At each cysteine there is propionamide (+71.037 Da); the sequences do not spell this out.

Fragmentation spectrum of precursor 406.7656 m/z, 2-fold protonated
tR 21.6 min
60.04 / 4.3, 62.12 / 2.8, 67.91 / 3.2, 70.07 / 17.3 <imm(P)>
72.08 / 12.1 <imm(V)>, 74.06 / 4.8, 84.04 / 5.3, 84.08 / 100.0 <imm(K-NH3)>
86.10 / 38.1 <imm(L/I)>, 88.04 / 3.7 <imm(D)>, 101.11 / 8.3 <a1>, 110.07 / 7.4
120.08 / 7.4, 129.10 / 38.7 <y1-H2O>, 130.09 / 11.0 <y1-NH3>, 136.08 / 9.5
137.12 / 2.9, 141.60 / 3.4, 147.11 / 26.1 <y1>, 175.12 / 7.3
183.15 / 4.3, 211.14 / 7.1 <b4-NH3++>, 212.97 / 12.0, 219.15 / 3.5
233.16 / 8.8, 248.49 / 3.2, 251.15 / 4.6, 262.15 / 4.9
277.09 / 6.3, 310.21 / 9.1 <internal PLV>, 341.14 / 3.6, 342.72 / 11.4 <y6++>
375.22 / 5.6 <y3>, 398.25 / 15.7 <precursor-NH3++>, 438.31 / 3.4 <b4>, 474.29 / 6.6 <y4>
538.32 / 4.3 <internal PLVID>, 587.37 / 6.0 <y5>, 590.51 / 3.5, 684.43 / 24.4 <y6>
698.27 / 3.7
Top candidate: KPLVIDK
Confidence: almost certain, 99%
Formula: C38H69N9O10
Theoretical neutral mass: 811.5167 Da
Explained intensity: 75%
Bonds covered: 5 of 6
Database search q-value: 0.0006
Precursor neutral mass: 811.517 Da
Stretches of unproven order: I5-D6

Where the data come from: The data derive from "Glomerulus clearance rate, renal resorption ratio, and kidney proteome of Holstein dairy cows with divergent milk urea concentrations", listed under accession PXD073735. The origin of the sample is Bos taurus. Sample details: strain: German Holstein; material: kidney cortex and medulla; medium: total mixed ration, 15% crude protein. Proteins were proteolysed with trypsin. Data acquired on Q Exactive HF.